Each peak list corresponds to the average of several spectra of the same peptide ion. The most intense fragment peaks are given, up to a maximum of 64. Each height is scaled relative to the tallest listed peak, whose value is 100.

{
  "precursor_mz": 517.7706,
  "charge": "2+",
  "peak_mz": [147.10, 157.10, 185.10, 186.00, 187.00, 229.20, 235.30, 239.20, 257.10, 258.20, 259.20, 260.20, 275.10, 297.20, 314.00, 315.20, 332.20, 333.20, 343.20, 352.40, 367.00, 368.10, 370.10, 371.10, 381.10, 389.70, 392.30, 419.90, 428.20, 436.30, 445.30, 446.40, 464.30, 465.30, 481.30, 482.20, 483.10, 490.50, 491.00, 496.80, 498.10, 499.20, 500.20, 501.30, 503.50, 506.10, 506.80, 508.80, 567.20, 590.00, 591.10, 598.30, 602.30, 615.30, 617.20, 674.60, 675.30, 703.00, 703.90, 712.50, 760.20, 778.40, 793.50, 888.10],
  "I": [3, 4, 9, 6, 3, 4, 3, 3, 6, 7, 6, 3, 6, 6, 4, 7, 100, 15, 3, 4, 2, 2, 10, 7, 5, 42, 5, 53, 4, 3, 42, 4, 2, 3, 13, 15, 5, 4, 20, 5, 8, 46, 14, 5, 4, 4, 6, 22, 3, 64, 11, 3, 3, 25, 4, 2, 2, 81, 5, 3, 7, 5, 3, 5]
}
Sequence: C[Pyro-carbamidomethyl]IYVAIGQK [0.99]
Mods: cyclised carbamidomethylation on C1
Backbone bonds with an ion: 6 of 8
Protein match: ATP synthase subunit alpha (atpA, P0ABB0)
Position in protein: 193-201
Protein's organism: Escherichia coli
Fragment annotation: 147.10 = y1+; 275.10 = y2+; 332.20 = y3+; 389.70 = y7++; 419.90 = b3+; 428.20 = y4-NH3+; 445.30 = y4+; 499.20 = y5-NH3+; 500.20 = y5-NH3+ M+1; 508.80 = p-H2O++; 590.00 = b5+; 591.10 = b5+ M+1; 598.30 = y6-NH3+; 615.30 = y6+; 703.00 = b6+; 703.90 = b6+ M+1; 760.20 = b7+; 778.40 = y7+

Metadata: Material from Escherichia coli was analysed. Which fragmentation method? CID. Fragment m/z values are accurate only to about 0.5.